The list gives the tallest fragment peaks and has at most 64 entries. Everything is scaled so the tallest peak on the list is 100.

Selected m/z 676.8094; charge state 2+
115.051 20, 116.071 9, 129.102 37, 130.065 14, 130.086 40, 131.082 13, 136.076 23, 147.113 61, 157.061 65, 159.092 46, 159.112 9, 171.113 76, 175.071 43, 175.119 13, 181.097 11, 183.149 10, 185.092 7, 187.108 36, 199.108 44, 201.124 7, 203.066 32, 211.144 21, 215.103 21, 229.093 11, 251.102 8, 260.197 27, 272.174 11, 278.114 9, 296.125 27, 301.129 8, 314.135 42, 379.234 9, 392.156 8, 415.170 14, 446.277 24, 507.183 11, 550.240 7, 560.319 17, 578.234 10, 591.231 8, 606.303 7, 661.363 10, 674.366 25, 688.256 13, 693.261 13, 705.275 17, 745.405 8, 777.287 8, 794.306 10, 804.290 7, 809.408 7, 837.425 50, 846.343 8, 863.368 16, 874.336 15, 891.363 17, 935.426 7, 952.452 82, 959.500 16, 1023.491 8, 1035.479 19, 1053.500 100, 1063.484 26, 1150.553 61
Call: SDPTDYNNWIK (confidence 99%)
Modified residues: none; Precursor mass error: -0.1 ppm; Cleavages seen: 9 of 10; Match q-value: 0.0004
Fragment assignments:
mz,ion
147.113,y1
260.197,y2
446.277,y3
560.319,y4
674.366,y5
837.425,y6
952.452,y7
1053.500,y8
1150.553,y9
203.066,b2
129.102,y1-H2O
130.086,y1-NH3
935.426,y7-NH3
175.071,a2
171.113,internal-PT-CO
181.097,internal-PT-H2O
199.108,internal-PT
229.093,internal-NN
278.114,internal-YN
296.125,internal-DPT-H2O
301.129,internal-NW
314.135,internal-DPT
392.156,internal-YNN
415.170,internal-NNW
507.183,internal-DYNN
578.234,internal-YNNW
136.076,imm. Y
159.092,imm. W

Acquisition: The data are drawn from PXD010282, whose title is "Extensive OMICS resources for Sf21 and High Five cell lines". Species listed for the study: Spodoptera frugiperda and Trichoplusia ni. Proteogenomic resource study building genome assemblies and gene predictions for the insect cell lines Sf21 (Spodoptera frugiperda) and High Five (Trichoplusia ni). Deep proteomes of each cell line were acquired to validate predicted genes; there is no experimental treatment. Experimental condition: strain: Sf21; material: cells; extract: tryptic peptides, high pH reversed-phase prefractionated; method: MaxQuant Andromeda peak list, HCD FTMS. For digestion, trypsin was used. Fragment m/z values are singly charged equivalents where a charge could be assigned, and as recorded otherwise.